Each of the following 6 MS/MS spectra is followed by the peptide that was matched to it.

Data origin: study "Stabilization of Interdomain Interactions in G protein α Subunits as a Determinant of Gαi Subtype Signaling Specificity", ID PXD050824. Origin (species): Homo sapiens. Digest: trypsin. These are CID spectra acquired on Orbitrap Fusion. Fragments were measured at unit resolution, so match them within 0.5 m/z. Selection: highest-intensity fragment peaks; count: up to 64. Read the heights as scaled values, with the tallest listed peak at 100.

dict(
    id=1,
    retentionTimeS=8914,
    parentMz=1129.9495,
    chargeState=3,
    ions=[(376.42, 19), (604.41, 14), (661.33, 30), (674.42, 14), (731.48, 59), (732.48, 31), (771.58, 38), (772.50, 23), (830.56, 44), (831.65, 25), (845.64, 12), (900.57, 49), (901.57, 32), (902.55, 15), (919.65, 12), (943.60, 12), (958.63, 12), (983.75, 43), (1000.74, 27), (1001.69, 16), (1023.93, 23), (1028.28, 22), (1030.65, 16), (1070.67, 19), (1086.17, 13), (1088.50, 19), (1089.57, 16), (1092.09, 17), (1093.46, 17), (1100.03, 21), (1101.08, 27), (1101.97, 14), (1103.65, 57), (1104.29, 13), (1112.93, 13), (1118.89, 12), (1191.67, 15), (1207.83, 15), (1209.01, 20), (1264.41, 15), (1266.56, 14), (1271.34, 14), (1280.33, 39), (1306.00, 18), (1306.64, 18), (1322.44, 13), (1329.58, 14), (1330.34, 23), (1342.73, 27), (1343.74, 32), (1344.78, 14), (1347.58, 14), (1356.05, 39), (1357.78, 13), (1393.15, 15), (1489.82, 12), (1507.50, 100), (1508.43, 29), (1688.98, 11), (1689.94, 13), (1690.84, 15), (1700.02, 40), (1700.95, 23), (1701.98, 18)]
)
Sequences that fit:
1. (tmt)-LDVTIEPSEEPLFPADELYGIVGANLK(tmt), good
Formula: C150[13C]8H249N31[15N]2O48
Precursor error: -0.0 ppm
Neutral mass: 3386.827 Da
Residues the ladder does not order: L1-I5, P7-E9, P11-F13, P14-Y19, N25-L26
Assignments: 731.48 -> y5 | 900.57 -> b6 | 830.56 -> y6 | 1700.02 -> b13 | 771.58 -> b5 | 901.57 -> b6 isotope | 732.48 -> y5 isotope | 1342.73 -> b10 | 1000.74 -> y8 | 831.65 -> y6 isotope | 1700.95 -> b13 isotope | 772.50 -> b5 isotope | 1023.93 -> y17++ | 1088.50 -> y18++ | 376.42 -> y1 | 1001.69 -> y8 isotope | 1393.15 -> b24++ | 1329.58 -> b22++ | 674.42 -> y4 | 1357.78 -> b23++ | 1104.29 -> b18-H2O++ | 1689.94 -> y14 isotope | 943.60 -> y7 | 1688.98 -> y14

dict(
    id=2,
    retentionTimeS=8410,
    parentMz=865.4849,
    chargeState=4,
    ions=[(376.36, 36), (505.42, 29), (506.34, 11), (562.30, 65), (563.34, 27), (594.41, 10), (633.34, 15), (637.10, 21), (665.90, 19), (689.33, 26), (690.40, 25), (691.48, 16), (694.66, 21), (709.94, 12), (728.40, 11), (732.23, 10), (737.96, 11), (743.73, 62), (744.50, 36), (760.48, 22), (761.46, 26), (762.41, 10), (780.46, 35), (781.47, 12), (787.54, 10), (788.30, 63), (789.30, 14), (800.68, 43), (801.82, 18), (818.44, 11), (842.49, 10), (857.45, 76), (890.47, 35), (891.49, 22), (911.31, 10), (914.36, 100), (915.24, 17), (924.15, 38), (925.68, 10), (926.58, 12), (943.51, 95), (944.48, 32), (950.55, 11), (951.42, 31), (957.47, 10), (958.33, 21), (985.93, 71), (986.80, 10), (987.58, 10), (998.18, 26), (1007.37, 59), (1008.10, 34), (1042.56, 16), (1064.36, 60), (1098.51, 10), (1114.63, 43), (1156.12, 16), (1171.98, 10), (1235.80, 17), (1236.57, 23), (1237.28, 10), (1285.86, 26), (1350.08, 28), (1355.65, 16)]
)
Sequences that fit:
1. (tmt)-LENDK(tmt)ESLVLQVSVLTDQVEAQGEK(tmt), firm
Formula: C142[13C]12H259N34[15N]3O51
Precursor error: -0.6 ppm
Neutral mass: 3457.910 Da
Residues the ladder does not order: L1-E6, S7-L8, V9-L10, Q11-V12, L15-T16, A21-Q22
Assignments: 914.36 -> b12++ | 562.30 -> y3 | 1007.37 -> b14++ | 800.68 -> b10++ | 1114.63 -> b16++ | 376.36 -> y1 | 890.47 -> y6 | 505.42 -> y2 | 1350.08 -> b20++ | 563.34 -> y3 isotope | 998.18 -> b14-H2O++ | 761.46 -> y5 | 891.49 -> y6 isotope | 694.66 -> b8++ | 1235.80 -> b18++ | 506.34 -> y2 isotope | 762.41 -> y5 isotope | 957.47 -> b13++ | 594.41 -> b6++ | 1171.98 -> b17++

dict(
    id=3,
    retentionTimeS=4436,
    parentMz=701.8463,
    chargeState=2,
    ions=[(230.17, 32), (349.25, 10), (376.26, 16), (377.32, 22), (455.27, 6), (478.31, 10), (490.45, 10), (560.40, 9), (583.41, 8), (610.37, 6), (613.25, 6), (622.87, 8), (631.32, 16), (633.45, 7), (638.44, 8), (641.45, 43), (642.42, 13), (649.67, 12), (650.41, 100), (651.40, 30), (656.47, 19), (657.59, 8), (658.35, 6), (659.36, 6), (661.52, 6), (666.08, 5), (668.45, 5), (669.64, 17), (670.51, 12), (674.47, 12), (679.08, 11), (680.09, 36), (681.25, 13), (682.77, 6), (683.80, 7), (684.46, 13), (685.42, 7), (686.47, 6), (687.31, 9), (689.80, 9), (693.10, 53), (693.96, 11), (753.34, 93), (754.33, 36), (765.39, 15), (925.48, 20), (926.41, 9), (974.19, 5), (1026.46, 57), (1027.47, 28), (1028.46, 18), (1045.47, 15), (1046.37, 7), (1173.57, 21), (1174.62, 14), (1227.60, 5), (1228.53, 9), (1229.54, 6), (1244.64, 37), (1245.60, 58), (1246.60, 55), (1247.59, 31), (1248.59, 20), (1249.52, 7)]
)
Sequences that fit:
1. (tmt)-FTC(cam)DC(cam)NK(tmt), firm
Formula: C53[13C]8H97N13[15N]2O18S2
Precursor error: -0.4 ppm
Neutral mass: 1401.678 Da
Residues the ladder does not order: none
Assignments: 650.41 -> y3 | 753.34 -> b4 | 1026.46 -> y6 | 693.10 -> precursor-H2O++ | 754.33 -> b4 isotope | 651.40 -> y3 isotope | 1027.47 -> b6 | 377.32 -> b1 | 925.48 -> y5 | 1028.46 -> b6 isotope | 376.26 -> y1 | 765.39 -> y4 | 478.31 -> b2 | 349.25 -> a1 | 490.45 -> y2 | 926.41 -> y5 isotope | 638.44 -> b3 | 633.45 -> y3-NH3 | 610.37 -> a3

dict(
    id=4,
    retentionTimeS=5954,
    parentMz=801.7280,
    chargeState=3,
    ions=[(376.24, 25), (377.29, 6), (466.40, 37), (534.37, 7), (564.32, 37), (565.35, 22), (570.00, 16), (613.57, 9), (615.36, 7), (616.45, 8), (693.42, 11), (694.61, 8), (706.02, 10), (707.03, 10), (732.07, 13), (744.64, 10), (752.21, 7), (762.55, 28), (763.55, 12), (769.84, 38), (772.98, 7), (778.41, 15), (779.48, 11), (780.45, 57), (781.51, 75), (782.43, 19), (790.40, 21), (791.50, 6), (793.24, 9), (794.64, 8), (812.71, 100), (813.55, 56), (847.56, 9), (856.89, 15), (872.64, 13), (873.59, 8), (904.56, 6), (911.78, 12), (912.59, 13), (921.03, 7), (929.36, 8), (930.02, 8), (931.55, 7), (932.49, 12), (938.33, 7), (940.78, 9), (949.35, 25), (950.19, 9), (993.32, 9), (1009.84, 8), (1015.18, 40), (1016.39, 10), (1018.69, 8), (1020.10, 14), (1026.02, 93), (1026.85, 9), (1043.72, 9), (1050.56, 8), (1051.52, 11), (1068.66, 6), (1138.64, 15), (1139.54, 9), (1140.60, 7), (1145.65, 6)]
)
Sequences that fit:
1. (tmt)-GTNIYC(cam)EASQGNVSEGMK(tmt), firm
Formula: C94[13C]8H165N25[15N]2O35S2
Precursor error: +0.4 ppm
Neutral mass: 2402.162 Da
Residues the ladder does not order: G1-I4, E7-A8, N12-V13, G16-M17
Assignments: 812.71 -> b13++ | 780.45 -> y5 | 564.32 -> y3 | 376.24 -> y1 | 778.41 -> b5 | 1138.64 -> b8 | 693.42 -> y4 | 706.02 -> b11++ | 1139.54 -> b8 isotope | 613.57 -> b9++ | 1050.56 -> y8 | 938.33 -> b6 | 615.36 -> b4 | 377.29 -> y1 isotope

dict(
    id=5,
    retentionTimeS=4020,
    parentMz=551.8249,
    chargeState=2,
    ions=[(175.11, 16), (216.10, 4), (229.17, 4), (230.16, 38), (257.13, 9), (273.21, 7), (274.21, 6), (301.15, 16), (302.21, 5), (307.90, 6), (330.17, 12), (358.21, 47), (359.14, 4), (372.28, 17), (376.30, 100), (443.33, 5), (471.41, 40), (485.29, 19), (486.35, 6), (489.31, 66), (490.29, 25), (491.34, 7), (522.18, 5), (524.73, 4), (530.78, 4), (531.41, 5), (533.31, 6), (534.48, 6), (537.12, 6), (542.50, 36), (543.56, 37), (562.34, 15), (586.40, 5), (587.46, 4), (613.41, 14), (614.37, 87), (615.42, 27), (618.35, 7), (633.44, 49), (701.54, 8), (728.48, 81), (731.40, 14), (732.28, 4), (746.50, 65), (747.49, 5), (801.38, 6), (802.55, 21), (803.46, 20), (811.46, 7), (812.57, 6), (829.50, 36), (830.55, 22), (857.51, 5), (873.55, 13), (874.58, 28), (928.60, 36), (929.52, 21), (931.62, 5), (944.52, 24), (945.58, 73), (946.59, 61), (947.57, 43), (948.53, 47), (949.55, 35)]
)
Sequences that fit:
1. (tmt)-AALESQVR, firm
Formula: C44[13C]4H84N13[15N]O15
Precursor error: +0.7 ppm
Neutral mass: 1101.635 Da
Residues the ladder does not order: none
Assignments: 614.37 -> b4 | 489.31 -> y4 | 829.50 -> b6 | 928.60 -> b7 | 615.42 -> b4 isotope | 490.29 -> y4 isotope | 830.55 -> b6 isotope | 802.55 -> y7 | 929.52 -> b7 isotope | 485.29 -> b3 | 372.28 -> b2 | 301.15 -> b1 | 175.11 -> y1 | 731.40 -> y6 | 257.13 -> y2-NH3 | 701.54 -> b5 | 618.35 -> y5 | 273.21 -> a1 | 811.46 -> b6-H2O | 486.35 -> b3 isotope | 274.21 -> y2 | 586.40 -> a4 | 732.28 -> y6 isotope

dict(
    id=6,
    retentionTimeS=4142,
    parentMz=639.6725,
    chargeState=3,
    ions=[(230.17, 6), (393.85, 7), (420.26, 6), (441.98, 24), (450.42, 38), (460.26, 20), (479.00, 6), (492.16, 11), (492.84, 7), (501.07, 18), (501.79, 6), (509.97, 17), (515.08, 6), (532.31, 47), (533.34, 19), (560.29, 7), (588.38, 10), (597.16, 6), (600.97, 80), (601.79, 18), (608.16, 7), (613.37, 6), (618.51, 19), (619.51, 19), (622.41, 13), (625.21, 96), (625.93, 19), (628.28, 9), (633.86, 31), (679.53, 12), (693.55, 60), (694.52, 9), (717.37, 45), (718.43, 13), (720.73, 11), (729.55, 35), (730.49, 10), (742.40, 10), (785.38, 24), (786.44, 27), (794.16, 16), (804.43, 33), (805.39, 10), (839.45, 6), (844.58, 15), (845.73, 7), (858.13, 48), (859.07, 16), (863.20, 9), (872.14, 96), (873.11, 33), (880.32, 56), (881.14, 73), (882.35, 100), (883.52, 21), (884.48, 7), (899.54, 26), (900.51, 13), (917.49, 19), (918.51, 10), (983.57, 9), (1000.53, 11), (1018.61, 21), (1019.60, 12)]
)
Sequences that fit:
1. (tmt)-TEQESITPGGRPPYR, firm
Formula: C80[13C]4H134N23[15N]O27
Precursor error: +0.1 ppm
Neutral mass: 1915.996 Da
Residues the ladder does not order: P8-R11, P12-Y14
Assignments: 872.14 -> b14++ | 600.97 -> y11++ | 693.55 -> b11++ | 532.31 -> y4 | 717.37 -> b4 | 450.42 -> y8++ | 729.55 -> y13++ | 804.43 -> b5 | 633.86 -> precursor-H2O+++ | 786.44 -> b5-H2O | 899.54 -> y8 | 1018.61 -> b7 | 460.26 -> b2 | 917.49 -> b6 | 533.34 -> y4 isotope | 501.07 -> y9++ or b7-H2O++ | 509.97 -> b7++ | 794.16 -> y14++ | 718.43 -> b4 isotope | 1019.60 -> b7 isotope | 1000.53 -> y9 | 805.39 -> b5 isotope | 918.51 -> b6 isotope | 588.38 -> b3 | 983.57 -> y9-NH3 | 863.20 -> b14-H2O++ | 560.29 -> a3